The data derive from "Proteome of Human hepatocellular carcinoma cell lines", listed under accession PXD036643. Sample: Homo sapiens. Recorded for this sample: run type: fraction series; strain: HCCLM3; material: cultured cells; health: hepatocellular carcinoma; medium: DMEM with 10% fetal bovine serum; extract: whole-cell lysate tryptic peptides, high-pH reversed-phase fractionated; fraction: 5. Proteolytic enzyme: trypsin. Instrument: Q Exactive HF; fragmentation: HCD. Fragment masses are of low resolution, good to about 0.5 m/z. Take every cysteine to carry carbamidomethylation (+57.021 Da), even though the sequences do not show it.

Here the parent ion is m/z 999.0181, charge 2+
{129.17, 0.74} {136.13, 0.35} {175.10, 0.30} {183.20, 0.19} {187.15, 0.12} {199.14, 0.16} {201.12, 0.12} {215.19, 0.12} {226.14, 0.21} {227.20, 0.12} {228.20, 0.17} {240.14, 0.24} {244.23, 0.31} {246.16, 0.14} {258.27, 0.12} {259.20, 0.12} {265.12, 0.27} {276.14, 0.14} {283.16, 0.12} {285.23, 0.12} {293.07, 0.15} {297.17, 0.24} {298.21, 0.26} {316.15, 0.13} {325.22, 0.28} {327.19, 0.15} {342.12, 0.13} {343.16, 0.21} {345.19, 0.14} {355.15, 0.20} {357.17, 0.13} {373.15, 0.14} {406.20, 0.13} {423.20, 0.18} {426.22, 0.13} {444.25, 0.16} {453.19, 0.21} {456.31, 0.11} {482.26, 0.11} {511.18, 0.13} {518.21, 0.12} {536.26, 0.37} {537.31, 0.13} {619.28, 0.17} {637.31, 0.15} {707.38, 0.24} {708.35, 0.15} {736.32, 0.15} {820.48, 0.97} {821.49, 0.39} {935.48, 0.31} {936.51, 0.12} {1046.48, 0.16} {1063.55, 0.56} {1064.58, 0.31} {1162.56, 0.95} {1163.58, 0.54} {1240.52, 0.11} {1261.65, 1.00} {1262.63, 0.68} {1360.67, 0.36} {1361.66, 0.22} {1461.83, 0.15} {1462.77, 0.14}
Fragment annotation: 175.10 is y1 +R; 276.14 is y2 +T; 423.20 is y3 +F; 707.38 is y6 +GNI; 820.48 is y7 +L; 935.48 is y8 +D; 1063.55 is y9 +Q; 1162.56 is y10 +V; 1261.65 is y11 +V; 1360.67 is y12 +V; 1461.83 is y13 +T; 293.07 is b2 +YE; 637.31 is b5 +KDT; 736.32 is b6 +V; 406.20 is y3-NH3; 1046.48 is y9-NH3; 518.21 is b4-H2O; 619.28 is b5-H2O; 265.12 is a2; 536.26 is y4 or b4; 821.49 is y7 13C; 936.51 is y8 13C; 1064.58 is y9 13C; 1163.58 is y10 13C; 1262.63 is y11 13C; 1361.66 is y12 13C; 1462.77 is y13 13C
Peptide matches: {"YEKDTVVVQDLGNIFTR": "almost certain"}
Modified residues: none | Theoretical neutral mass: 1996.0266 Da | Mass error: -2.5 ppm | Share of listed intensity explained: 58% | Species: Homo sapiens | Measured neutral mass: 1996.022 Da